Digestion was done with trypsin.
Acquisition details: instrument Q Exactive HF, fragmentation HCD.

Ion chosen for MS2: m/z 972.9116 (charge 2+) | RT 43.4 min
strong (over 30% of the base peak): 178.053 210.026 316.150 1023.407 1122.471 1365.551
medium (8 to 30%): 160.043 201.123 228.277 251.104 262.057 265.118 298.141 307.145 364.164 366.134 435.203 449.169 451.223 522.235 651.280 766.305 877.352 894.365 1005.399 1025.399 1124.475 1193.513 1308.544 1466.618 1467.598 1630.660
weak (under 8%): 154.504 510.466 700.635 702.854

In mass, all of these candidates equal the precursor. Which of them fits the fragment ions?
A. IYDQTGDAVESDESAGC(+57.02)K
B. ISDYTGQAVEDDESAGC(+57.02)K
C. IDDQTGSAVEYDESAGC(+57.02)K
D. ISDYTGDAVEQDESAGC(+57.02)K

Option D: ISDYTGDAVEQDESAGC(+57.02)K. Matched b and y ions by option: 6 for A, 11 for B, 6 for C and 15 for D.

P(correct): 0.99
Ions assigned: y2 (307.145), y3 (364.164), y4 (435.203), y5 (522.235), y6 (651.280), y7 (766.305), y8 (894.365), y9 (1023.407), y10 (1122.471), y11 (1193.513), y12 (1308.544), y13 (1365.551), y14 (1466.618), b2 (201.123), b3 (316.150), y9-H2O (1005.399), b3-H2O (298.141), int. YT (265.118)